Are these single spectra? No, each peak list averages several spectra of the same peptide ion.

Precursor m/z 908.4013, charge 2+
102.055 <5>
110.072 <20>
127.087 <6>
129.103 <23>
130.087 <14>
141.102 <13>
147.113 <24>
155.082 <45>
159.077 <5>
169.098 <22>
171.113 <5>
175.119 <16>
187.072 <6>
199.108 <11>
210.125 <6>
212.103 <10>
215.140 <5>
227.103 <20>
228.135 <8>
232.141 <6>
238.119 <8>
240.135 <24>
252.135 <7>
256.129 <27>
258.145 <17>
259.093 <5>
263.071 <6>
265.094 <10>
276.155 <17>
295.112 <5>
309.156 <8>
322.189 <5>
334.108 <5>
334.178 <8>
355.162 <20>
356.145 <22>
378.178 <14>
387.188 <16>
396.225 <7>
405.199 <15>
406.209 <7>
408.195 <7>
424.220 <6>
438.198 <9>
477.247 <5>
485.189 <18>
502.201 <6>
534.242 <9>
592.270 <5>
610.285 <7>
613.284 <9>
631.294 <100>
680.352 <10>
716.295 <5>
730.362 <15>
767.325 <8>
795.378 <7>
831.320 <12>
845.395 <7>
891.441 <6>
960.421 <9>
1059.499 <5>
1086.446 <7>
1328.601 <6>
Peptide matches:
1. PGTPAADM[Oxidation]VDDVPEEEK (confidence 99%)
Modifications: oxidation on M8
Monoisotopic mass: 1814.7880 Da
Protein: tRNA-2-methylthio-N(6)-dimethylallyladenosine synthase (miaB, P0AEI1)
Organism: Escherichia coli
Fragment ions: 631.294: y5; 155.082: b2; 256.129: b3; 147.113: y1; 240.135: int PAA; 129.103: y1-H2O; 356.145: int PEE; 169.098: int PA; 355.162: int PAAD; 227.103: int PE; 485.189: int PEEE; 276.155: y2; 258.145: y2-H2O; 387.188: y3-H2O; 730.362: y6; 405.199: y3; 130.087: y1-NH3; 141.102: int PA-CO; 199.108: int TP; 613.284: y5-H2O; 960.421: y8; 534.242: y4; 228.135: a3; 238.119: b3-H2O; 406.209: b5-H2O; 610.285: b7; 1086.446: b11; 845.395: y7; 396.225: a5; 502.201: int PAADM[Oxidation]; 263.071: int DM[Oxidation]; 1328.601: y12-CH4SO; 187.072: int AD; 127.087: a2; 424.220: b5; 477.247: b6-H2O; 171.113: int TP-CO; 334.108: int ADM[Oxidation]; 102.055: imm(E); 159.077: int GT; 592.270: b7-H2O; 259.093: int EE

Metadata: Sample: Escherichia coli. Ion dissociation was performed by HCD.